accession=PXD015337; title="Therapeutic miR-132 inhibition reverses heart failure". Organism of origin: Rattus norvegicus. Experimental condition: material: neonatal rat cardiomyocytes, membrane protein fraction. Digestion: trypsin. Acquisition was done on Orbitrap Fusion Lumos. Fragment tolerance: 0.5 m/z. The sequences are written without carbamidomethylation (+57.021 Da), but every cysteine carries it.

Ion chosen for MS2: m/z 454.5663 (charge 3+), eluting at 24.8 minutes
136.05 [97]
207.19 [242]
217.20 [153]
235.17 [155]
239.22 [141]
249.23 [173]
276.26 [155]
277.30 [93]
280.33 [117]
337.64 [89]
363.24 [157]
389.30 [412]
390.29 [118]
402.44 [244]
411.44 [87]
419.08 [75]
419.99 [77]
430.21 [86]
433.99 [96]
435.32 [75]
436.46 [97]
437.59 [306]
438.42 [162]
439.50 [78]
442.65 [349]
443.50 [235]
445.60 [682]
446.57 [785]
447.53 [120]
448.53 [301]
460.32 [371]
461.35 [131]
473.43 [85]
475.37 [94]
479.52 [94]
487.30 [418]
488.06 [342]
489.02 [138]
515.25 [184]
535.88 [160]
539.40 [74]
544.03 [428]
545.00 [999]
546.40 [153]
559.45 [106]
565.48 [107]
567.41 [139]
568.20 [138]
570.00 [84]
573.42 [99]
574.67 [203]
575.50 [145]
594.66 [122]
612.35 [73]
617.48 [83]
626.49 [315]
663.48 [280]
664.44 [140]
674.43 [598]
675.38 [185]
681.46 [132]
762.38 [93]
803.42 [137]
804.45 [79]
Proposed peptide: ARDMAEEVAITR
Reliability: 0.99
Molecular formula: C55H96N18O20S | Theoretical neutral mass: 1360.6769 Da | Error: +0.1 ppm | Intensity explained: 31% | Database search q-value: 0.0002 | Measured neutral mass: 1360.677 Da
Ion assignments: 674.43 (b6), 544.03 (b10^2), 487.30 (b9^2), 389.30 (y3), 460.32 (y4), 448.53 (prec-H2O^3), 402.44 (b7^2), 675.38 (b6 13C), 276.26 (y2), 803.42 (b7), 461.35 (y4 13C), 594.66 (b11^2), 390.29 (y3 13C), 280.33 (y5^2), 559.45 (y5), 337.64 (b6^2), 804.45 (b7 13C)